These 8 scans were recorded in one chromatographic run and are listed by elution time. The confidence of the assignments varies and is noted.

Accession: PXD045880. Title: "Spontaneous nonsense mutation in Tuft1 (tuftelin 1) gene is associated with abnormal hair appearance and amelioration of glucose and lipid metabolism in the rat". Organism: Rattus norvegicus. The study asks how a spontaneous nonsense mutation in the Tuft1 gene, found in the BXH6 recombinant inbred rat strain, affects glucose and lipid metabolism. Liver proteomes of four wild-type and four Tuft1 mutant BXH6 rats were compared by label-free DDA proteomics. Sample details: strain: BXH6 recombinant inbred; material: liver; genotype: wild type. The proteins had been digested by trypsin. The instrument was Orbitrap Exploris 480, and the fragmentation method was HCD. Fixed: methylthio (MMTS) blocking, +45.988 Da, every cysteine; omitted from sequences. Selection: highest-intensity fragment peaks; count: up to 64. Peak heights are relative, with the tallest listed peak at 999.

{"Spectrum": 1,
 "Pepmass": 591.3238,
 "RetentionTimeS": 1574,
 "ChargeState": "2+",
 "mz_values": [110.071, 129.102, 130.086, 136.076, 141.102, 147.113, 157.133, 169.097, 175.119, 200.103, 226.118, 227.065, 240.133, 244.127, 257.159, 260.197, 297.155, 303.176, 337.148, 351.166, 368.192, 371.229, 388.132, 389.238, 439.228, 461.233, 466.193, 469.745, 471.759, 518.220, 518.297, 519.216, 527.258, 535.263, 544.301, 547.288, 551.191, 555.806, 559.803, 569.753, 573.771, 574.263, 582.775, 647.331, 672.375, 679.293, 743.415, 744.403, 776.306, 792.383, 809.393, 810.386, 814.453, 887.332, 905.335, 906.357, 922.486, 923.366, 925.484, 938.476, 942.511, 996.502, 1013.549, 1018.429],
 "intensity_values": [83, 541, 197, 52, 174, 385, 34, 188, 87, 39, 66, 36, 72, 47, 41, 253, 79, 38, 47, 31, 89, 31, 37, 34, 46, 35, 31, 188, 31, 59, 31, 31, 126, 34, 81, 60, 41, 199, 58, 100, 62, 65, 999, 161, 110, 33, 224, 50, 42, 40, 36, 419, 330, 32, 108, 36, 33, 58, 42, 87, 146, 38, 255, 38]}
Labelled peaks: 175.119 y1+; 303.176 y2+; 672.375 y5+; 743.415 y6+; 814.453 y7+; 942.511 y8+; 471.759 y8++; 1013.549 y9+; 555.806 y10++; 169.097 b2+; 240.133 b3+; 368.192 b4+; 439.228 b5+; 925.484 y8-NH3+; 547.288 y10-NH3++; 351.166 b4-NH3+; 141.102 a2+; 297.155 internal-PAQ
Interpretation: APAQAAQQLQR - 99%
Share of listed intensity explained: 30%; Bond coverage: 8 of 10; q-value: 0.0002; From protein: Interleukin-1 receptor-associated kinase 1 (Irak1, A0A0G2JYX9); Observed mass: 1180.633 Da
Likely co-fragmented peptide: EDKYEEEIK (2+), giving 147.113 y1+; 260.197 y2+; 389.238 y3+; 810.386 y6+; 923.366 b7+; 938.476 y7+

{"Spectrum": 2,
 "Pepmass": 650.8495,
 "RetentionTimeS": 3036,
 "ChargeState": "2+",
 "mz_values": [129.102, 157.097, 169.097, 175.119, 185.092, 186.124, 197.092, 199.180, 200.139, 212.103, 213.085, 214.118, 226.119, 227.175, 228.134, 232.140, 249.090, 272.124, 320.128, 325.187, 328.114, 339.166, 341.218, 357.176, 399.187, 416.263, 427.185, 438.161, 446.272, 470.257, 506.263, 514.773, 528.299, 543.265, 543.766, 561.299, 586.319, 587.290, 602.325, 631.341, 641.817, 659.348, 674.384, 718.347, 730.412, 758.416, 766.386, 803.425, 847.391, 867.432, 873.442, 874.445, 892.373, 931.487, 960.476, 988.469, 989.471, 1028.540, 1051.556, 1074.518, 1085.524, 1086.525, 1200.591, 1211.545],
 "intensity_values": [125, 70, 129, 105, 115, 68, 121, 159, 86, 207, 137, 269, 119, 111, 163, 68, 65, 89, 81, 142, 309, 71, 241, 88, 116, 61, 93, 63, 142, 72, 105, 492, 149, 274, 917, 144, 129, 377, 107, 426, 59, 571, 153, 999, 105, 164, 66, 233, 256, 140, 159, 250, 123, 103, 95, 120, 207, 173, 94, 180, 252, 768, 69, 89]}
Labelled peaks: 175.119 y1+; 718.347 y7+; 847.391 y8+; 960.476 y9+; 1074.518 y10+; 227.175 b2+; 341.218 b3+; 199.180 a2+
Interpretation: LLNLEPSGSQSR - 90%
Share of listed intensity explained: 18%; Bond coverage: 5 of 11; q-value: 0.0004; From protein: ATP-dependent RNA helicase SUPV3L1, mitochondrial (Supv3l1, Q5EBA1); Observed mass: 1299.684 Da
Likely co-fragmented peptide: VNPDDVGGEALGR (2+), giving 214.118 b2+; 232.140 y2+; 416.263 y4+; 602.325 y6+; 659.348 y7+; 758.416 y8+; 873.442 y9+; 988.469 y10+; 1085.524 y11+

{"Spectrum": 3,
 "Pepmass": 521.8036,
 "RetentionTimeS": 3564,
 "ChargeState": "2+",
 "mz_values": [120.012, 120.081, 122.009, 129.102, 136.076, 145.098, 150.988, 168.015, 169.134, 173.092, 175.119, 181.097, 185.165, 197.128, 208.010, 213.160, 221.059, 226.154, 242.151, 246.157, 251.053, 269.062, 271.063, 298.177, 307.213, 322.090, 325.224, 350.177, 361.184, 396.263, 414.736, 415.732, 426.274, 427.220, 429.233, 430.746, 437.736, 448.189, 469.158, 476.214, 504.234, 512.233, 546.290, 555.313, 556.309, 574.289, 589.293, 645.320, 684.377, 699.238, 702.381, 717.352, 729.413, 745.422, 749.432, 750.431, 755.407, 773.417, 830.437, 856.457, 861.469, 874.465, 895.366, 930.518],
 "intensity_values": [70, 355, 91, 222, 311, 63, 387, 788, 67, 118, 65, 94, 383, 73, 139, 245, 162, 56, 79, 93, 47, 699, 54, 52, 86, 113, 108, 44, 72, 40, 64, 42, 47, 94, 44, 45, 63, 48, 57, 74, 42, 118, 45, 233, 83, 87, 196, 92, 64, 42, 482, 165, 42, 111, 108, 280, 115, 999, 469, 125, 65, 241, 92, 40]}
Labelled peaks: 175.119 y1+; 773.417 y6+; 830.437 y7+; 415.732 y7++; 213.160 b2+; 426.274 b4+; 684.377 b6+; 755.407 b7+; 185.165 a2+
Interpretation: LVGREEALR - 90%
Share of listed intensity explained: 24%; Bond coverage: 6 of 8; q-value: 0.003; From protein: Epiplakin 1 (Eppk1, A0A8I6AHY5); Observed mass: 1041.593 Da

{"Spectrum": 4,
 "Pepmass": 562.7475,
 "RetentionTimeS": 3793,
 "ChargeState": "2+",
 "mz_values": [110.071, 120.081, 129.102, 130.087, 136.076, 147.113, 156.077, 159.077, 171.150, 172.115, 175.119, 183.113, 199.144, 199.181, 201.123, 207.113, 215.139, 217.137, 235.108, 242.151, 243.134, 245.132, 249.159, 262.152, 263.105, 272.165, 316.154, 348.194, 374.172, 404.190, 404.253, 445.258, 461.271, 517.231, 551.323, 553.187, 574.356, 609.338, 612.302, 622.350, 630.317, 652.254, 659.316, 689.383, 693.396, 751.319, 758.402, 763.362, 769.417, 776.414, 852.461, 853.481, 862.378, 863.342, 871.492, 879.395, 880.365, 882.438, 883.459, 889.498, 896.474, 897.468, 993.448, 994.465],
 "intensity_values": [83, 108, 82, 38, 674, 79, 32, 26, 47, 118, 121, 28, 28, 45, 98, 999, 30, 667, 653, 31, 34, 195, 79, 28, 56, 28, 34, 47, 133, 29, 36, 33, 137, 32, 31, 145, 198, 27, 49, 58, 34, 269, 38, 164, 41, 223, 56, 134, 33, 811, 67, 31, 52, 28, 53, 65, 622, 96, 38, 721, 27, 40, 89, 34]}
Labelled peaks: 175.119 y1+; 404.190 y3+; 553.187 y4+; 652.254 y5+; 751.319 y6+; 880.365 y7+; 993.448 y8+; 245.132 b2+; 374.172 b3+; 863.342 y7-NH3+; 217.137 a2+
Interpretation: MIEVVCNDR - 99%
Share of listed intensity explained: 28%; Bond coverage: 7 of 8; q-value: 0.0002; From protein: Ubiquitin-like protein 5 (Ubl5, A0ABK0LJN3); Observed mass: 1123.480 Da

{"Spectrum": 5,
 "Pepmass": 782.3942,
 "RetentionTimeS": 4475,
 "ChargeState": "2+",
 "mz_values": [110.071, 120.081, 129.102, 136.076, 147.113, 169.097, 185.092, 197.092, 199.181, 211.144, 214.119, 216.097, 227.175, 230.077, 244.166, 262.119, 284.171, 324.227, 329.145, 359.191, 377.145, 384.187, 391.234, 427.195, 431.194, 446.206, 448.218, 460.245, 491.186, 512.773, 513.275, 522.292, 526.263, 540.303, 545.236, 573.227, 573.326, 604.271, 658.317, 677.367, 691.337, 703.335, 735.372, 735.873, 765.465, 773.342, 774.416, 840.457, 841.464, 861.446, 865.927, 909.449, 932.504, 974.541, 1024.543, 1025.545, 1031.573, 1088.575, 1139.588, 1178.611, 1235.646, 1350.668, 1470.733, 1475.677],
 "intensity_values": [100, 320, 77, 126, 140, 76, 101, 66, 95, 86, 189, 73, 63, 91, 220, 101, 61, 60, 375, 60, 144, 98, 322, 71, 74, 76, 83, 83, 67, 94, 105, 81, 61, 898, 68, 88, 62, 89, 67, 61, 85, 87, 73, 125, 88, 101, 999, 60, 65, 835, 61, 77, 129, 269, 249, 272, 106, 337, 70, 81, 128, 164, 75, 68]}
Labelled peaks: 147.113 y1+; 391.234 y3+; 677.367 y6+; 774.416 y7+; 861.446 y8+; 1088.575 y10+; 1235.646 y11+; 1350.668 y12+; 214.119 b2+; 329.145 b3+; 703.335 b6+; 129.102 y1-H2O+; 197.092 b2-NH3+; 573.227 b5-NH3+; 773.342 b7-NH3+; 185.092 internal-SP; 230.077 internal-ND; 262.119 internal-FN; 377.145 internal-NDF; 384.187 internal-PGTQ; 491.186 internal-NDFN; 120.081 immonium F
Interpretation: VNDFNLSPGTQPFK - 98%
Share of listed intensity explained: 50%; Bond coverage: 8 of 13; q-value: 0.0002; From protein: Eukaryotic translation initiation factor 2A (Eif2a, A0A8I6GH40); Observed mass: 1562.774 Da
Likely co-fragmented peptide: GGPGSAVSPYPSFNPSSDVAALHK (3+), giving 284.171 y2+; 427.195 b6+; 526.263 b7+; 840.457 y8+; 1024.543 y10+

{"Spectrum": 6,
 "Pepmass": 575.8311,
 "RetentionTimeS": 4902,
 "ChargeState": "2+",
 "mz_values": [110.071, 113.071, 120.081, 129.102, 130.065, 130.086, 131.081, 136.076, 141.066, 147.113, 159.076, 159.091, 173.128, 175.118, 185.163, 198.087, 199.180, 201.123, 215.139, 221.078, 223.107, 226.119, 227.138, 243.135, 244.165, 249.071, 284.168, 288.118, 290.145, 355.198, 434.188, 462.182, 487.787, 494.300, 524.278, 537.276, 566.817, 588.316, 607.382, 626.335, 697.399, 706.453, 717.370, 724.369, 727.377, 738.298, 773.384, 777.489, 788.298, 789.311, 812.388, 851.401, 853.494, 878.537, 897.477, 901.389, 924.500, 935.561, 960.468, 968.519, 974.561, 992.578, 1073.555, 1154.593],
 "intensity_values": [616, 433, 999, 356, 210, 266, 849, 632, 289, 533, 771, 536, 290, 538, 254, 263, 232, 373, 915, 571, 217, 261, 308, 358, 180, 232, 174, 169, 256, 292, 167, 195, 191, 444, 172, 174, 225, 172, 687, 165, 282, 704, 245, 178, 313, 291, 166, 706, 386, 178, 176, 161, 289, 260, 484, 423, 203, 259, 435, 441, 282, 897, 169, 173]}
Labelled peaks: 147.113 y1+; 494.300 y4+; 607.382 y5+; 706.453 y6+; 777.489 y7+; 878.537 y8+; 935.561 y9+; 992.578 y10+; 159.076 b2+; 129.102 y1-H2O+; 130.086 y1-NH3+; 974.561 y10-H2O+; 487.787 y10-H2O++; 141.066 b2-H2O+; 198.087 b3-H2O+; 131.081 a2+; 566.817 p-H2O++; 120.081 immonium F
Interpretation: GTGGTAVLSFLK - 99%
Share of listed intensity explained: 39%; Bond coverage: 8 of 11; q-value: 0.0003; From protein: Indoleamine 2,3-dioxygenase 2 (Ido2, F1LV46); Observed mass: 1149.648 Da
Likely co-fragmented peptide: LEDTLWAGLTDQHVK (3+), giving 243.135 b2+; 727.377 y6+; 897.477 y8+; 968.519 y9+; 1154.593 y10+

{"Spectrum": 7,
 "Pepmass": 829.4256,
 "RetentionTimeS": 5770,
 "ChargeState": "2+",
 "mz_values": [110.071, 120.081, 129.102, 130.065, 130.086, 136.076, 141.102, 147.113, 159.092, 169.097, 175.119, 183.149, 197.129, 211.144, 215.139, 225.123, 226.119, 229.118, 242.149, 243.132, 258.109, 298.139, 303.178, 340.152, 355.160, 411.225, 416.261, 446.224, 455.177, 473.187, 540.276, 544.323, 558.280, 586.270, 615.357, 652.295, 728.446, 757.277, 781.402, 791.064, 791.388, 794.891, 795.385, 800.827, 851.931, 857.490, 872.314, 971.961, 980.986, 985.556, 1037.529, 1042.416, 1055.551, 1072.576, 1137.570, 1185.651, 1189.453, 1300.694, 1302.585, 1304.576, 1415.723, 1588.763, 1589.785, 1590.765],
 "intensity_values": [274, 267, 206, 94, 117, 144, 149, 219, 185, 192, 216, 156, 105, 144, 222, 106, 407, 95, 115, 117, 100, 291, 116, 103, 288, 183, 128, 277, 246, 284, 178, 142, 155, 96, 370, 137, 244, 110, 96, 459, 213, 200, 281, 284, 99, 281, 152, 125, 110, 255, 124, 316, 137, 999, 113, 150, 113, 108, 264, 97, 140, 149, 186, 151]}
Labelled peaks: 175.119 y1+; 303.178 y2+; 416.261 y3+; 544.323 y4+; 615.357 y5+; 728.446 y6+; 857.490 y7+; 985.556 y8+; 1072.576 y9+; 1185.651 y10+; 1300.694 y11+; 1415.723 y12+; 243.132 b2+; 473.187 b4+; 586.270 b5+; 1055.551 y9-NH3+; 225.123 b2-H2O+; 340.152 b3-H2O+; 455.177 b4-H2O+; 215.139 a2+; 558.280 a5+
Interpretation: ELDDISQEIAQLQR - 99%
Share of listed intensity explained: 37%; Bond coverage: 12 of 13; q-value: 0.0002; From protein: Epidermal growth factor receptor substrate 15-like 1 (Eps15l1, A0A8I6A726); Observed mass: 1656.837 Da

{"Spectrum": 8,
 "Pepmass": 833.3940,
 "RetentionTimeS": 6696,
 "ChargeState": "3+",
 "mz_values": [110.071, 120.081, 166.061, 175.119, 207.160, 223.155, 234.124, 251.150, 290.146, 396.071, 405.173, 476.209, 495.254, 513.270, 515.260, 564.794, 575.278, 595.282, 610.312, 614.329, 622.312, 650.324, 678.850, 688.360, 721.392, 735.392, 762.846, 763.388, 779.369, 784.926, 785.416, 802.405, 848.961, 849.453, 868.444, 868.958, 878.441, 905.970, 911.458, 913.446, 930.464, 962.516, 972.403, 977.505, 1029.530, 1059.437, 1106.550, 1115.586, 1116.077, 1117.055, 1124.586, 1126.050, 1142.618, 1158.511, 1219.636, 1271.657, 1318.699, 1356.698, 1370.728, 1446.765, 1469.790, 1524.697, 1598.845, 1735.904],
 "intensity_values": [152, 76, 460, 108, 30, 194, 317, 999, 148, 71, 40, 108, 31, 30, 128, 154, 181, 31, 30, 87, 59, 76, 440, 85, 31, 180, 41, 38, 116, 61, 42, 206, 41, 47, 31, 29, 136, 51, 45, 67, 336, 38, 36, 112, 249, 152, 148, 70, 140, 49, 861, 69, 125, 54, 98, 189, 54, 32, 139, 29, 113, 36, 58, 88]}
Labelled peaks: 175.119 y1+; 1524.697 y12+; 762.846 y12++; 911.458 y15++; 110.071 immonium H
Interpretation: AAVGTACGLALGNYDDLYHWSVR - 60%
Observed mass: 2497.160 Da
Likely co-fragmented peptide: MCDLVSDFDGFSER (2+), giving 396.071 b3+; 595.282 y5+; 972.403 y8+; 1059.437 y9+; 1158.511 y10+